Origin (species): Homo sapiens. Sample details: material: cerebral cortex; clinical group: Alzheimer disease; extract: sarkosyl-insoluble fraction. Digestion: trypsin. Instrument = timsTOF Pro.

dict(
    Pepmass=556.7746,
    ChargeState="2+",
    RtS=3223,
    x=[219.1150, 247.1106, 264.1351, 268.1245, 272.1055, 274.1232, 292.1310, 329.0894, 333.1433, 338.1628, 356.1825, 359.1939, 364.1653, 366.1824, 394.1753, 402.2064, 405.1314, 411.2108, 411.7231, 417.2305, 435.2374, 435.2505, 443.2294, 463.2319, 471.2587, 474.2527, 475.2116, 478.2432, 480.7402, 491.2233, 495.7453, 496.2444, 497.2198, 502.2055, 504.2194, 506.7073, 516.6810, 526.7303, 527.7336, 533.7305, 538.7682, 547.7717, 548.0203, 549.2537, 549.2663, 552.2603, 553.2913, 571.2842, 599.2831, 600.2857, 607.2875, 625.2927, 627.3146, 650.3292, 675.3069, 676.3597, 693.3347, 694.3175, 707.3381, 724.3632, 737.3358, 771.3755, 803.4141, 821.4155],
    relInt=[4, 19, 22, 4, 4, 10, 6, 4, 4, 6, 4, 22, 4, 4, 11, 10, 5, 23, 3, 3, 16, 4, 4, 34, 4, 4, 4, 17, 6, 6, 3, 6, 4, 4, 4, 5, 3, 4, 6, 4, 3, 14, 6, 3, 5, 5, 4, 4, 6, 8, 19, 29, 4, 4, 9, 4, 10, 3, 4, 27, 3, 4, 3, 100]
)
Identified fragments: y3 +PDK = 359.1939, y4 +H = 496.2444, y5 +E = 625.2927, y6 +V = 724.3632, y7 +P = 821.4155, y7++ = 411.2108, b2 +QY = 292.1310, y4-H2O = 478.2432, y5-H2O = 607.2875, y6-NH3 = 707.3381, y7-H2O = 803.4141, y7-H2O++ = 402.2064, b2-H2O = 274.1232, b5-H2O = 599.2831, b6-NH3 = 737.3358, b8-NH3++ = 475.2116, a2 = 264.1351, prec-H2O++ = 547.7717, internal PVEH = 463.2319, internal PVEHPD = 675.3069
Suggested sequence: QYPVEHPDK
Certainty: 0.99
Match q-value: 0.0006; Protein: Transitional endoplasmic reticulum ATPase (VCP, P55072); Taxon: Homo sapiens; Cleavage: one end was not made by the enzyme; Stretches of unproven order: Q1-Y2, P7-K9